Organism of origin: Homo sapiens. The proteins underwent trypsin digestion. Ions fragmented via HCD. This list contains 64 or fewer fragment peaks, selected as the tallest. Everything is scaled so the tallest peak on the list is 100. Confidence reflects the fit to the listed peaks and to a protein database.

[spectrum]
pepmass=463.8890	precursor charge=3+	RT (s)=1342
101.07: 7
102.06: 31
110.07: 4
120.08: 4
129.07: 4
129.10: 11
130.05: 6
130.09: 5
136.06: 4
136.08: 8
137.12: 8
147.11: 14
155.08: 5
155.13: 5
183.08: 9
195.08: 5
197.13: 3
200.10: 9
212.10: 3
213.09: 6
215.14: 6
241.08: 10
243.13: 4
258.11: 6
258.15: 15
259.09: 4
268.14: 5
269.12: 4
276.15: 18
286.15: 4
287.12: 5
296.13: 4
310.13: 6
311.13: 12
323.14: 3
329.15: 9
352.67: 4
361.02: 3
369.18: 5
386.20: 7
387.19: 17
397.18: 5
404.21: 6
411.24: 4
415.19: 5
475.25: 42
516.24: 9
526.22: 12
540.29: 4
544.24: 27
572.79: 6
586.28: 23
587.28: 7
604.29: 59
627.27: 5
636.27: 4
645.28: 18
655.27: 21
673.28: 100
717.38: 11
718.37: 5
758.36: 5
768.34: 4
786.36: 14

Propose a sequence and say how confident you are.
Q[Deamidated]REEEIEAQEK [secure, 99%]

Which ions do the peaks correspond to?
{"147.11": "y1+", "276.15": "y2+", "404.21": "y3+", "475.25": "y4+", "604.29": "y5+", "717.38": "y6+", "286.15": "b2+", "415.19": "b3+", "544.24": "b4+", "673.28": "b5+", "786.36": "b6+", "129.10": "y1-H2O+", "130.09": "y1-NH3+", "258.15": "y2-H2O+", "386.20": "y3-H2O+", "387.19": "y3-NH3+", "586.28": "y5-H2O+", "268.14": "b2-H2O+", "269.12": "b2-NH3+", "397.18": "b3-H2O+", "526.22": "b4-H2O+", "655.27": "b5-H2O+", "102.06": "a1+", "516.24": "a4+", "645.28": "a5+", "758.36": "a6+", "200.10": "int(AQ)", "215.14": "int(EI-CO)", "241.08": "int(EE-H2O)", "243.13": "int(EI)", "258.11": "int(QE)", "259.09": "int(EE)", "311.13": "int(EAQ-H2O)", "329.15": "int(EAQ)", "101.07": "imm Q"}

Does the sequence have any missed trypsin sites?
Missed cleavages: 1; C-terminal to R2.

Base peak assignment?
That peak, m/z 673.28, is b5+: the first 5 residues (QREEE), charge 1+.